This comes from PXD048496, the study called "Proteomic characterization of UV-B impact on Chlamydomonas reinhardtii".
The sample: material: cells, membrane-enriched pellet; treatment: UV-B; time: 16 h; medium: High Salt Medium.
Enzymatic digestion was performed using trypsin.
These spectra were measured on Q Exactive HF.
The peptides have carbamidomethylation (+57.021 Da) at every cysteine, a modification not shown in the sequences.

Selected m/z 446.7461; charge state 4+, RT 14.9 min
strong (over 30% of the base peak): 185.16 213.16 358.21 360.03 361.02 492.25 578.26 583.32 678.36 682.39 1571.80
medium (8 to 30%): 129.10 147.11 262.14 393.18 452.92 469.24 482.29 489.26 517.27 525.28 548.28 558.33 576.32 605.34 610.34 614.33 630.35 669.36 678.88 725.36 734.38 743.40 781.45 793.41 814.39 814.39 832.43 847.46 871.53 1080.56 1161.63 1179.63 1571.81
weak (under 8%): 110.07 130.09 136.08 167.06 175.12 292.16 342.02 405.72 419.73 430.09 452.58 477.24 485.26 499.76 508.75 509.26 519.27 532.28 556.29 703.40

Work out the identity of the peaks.
y(1) +K 147.11; y(2) +D 262.14; y(3) +M 393.18; y(4) +V 492.25; y(5) +L 605.34; y(6) +E 734.38; y(7) +L 847.46; y(11)+++ 452.58; y(13) +SE 1571.81; b(2) +LV 213.16; b(10) 1179.63; y(1)-H2O 129.10; y(1)-NH3 130.09; y(11)-H2O++ 669.36; b(5)-H2O 548.28; b(10)-H2O 1161.63; a(2) 185.16; imm H 110.07; y(11)+++ M+1 452.92

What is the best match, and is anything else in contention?
1) LVSEHKDKLELVMDK (99%)

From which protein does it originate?
CBS domain-containing protein (CHLRE_12g528000v5, A8J5B8), residues 199 to 213; it is shared, with other genes numbering 1.

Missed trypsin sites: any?
2: after K6 and K8.

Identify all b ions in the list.
b2 and b10.

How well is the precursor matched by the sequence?
Calculated m/z 446.7460 implies an error of +0.2 ppm.